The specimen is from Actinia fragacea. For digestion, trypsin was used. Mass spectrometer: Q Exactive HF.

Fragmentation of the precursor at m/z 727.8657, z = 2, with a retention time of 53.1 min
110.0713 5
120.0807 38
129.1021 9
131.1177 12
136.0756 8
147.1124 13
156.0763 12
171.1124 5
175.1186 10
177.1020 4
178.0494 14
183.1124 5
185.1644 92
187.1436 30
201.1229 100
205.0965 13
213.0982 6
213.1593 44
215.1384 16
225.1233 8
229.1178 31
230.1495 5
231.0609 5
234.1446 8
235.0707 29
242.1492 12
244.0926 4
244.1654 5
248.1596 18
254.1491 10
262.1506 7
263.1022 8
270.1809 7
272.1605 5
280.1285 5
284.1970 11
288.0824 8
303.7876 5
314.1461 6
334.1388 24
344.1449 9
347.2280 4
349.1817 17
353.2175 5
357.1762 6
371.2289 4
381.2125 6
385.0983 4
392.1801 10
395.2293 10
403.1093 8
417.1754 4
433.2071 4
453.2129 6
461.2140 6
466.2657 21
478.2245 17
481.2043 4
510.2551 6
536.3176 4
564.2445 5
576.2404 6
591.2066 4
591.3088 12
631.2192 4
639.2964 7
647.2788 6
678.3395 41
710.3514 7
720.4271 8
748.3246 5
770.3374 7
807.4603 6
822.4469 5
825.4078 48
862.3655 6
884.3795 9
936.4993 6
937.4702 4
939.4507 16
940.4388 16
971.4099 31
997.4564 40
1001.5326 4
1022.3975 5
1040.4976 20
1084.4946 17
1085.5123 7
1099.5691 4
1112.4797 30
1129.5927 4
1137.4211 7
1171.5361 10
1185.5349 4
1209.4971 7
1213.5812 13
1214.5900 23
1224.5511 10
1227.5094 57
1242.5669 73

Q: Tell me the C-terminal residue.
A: Lysine, written K.

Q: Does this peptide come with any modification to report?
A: No, none to report.

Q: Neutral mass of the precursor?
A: First m/z − 1.00728, then × 2: 1453.717 Da.

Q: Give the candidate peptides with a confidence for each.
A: VIGTLSNMEEFSK
Match confidence: near certain, 99%

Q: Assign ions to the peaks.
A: 147.1124 y1, 234.1446 y2, 381.2125 y3, 510.2551 y4, 639.2964 y5, 770.3374 y6, 884.3795 y7, 971.4099 y8, 1084.4946 y9, 1185.5349 y10, 1242.5669 y11, 213.1593 b2, 270.1809 b3, 371.2289 b4, 129.1021 y1-H2O, 1224.5511 y11-H2O, 353.2175 b4-H2O, 185.1644 a2, 254.1491 internal IGT-H2O, 272.1605 internal IGT, 120.0807 immonium F
Probable second peptide in the scan: DLDDGDFSLESSR, 2+, precursor 728.31. Ions: 175.1186 y1, 229.1178 b2, 262.1506 y2, 344.1449 b3, 349.1817 y3, 478.2245 y4, 591.3088 y5, 631.2192 b6, 678.3395 y6, 825.4078 y7, 940.4388 y8, 997.4564 y9, 1112.4797 y10, 1227.5094 y11